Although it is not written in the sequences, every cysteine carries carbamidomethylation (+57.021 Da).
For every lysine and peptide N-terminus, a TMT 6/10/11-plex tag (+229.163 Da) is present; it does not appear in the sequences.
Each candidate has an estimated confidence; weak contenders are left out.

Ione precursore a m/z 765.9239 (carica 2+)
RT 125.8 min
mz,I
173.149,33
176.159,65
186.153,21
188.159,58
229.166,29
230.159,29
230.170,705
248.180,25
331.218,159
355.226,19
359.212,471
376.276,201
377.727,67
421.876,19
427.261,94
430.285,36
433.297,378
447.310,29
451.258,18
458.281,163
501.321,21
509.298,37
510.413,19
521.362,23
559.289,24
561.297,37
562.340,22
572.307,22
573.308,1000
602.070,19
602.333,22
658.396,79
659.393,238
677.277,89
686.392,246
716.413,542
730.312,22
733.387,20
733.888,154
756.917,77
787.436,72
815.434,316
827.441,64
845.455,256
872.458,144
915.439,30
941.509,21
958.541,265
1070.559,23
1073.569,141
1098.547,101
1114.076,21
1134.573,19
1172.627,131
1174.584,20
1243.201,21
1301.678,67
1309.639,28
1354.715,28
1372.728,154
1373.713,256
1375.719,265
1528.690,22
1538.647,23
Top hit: EVDIEGPEGK
Reliability: near certain, 99%
PTMs: only the fixed ones; Formula: C61[13C]8H113N13[15N]2O23; Monoisotopic mass: 1529.8343 Da; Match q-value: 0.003; Source protein: Neuroblast differentiation-associated protein AHNAK (AHNAK, Q09666); Protein's organism: Homo sapiens; Peptide ends: one end was not made by the enzyme; Order taken from the database: none
Peaks accounted for:
230.170: intact tag
331.218: a1
359.212: b1
376.276: y1
430.285: a2
433.297: y2
458.281: b2
562.340: y3
573.308: b3
658.396: a4
659.393: y4
686.392: b4
716.413: y5
756.917: p-H2O(2+)
787.436: a5
815.434: b5
827.441: y6-H2O
845.455: y6
872.458: b6
941.509: y7-NH3
958.541: y7
1070.559: a8
1073.569: y8
1098.547: b8
1172.627: y9

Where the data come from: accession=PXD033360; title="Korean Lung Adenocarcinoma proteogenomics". Sample: Homo sapiens. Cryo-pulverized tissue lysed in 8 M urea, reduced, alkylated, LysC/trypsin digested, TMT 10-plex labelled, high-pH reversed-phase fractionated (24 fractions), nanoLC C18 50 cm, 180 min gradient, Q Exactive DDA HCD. Sample conditions: material: lung tissue; clinical group: never-smoker lung adenocarcinoma without EGFR or ALK alteration; extract: tryptic peptides, high-pH reversed-phase fraction, global proteome; fraction: 13. The proteins were cleaved with trypsin. Fragmentation by HCD; spectra measured on Q Exactive.